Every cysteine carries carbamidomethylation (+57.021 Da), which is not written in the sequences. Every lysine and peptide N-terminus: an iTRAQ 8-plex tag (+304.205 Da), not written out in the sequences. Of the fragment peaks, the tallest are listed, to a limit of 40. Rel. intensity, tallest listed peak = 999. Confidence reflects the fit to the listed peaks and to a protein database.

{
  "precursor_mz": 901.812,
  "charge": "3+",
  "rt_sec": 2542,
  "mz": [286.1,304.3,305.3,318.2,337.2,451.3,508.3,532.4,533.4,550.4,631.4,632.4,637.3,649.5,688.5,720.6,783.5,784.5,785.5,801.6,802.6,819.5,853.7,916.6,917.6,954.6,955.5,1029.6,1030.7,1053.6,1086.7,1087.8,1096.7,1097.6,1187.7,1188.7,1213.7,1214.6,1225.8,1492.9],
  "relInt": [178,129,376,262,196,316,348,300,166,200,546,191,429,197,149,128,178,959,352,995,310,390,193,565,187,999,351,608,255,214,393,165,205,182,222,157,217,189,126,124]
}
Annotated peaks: y1 = 451.3, y2 = 508.3, y3 = 637.3, y4 = 784.5, y6 = 954.6, y7 = 1053.6, y8 = 1213.7, b3 = 532.4, b4 = 631.4, b5 = 688.5, b6 = 801.6, b7 = 916.6, b8 = 1029.6, b9 = 1086.7, b10 = 1187.7, b6-H2O = 783.5, b4 isotope = 632.4, y4 isotope = 785.5, b6 isotope = 802.6, b7 isotope = 917.6, y6 isotope = 955.5, b8 isotope = 1030.7, b9 isotope = 1087.8, b10 isotope = 1188.7, y8 isotope = 1214.6
Likeliest peptide: GAVVGIDLGTTNSCVAVM(+15.99)EGK with an M+1 precursor, medium; or GAVVGIDLGTTN(+0.98)SCVAVM(+15.99)EGK, very low
Precursor neutral mass: 2702.414 Da (M+1 peak)

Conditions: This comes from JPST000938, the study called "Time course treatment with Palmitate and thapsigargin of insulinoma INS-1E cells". Biological source: Rattus rattus. Sample details: material: INS-1E insulinoma cells; strain: INS-1E. Proteolytic enzyme: trypsin. Which instrument and fragmentation? LTQ Orbitrap Velos and CID. Fragments were measured at unit resolution, so match them within 0.5 m/z.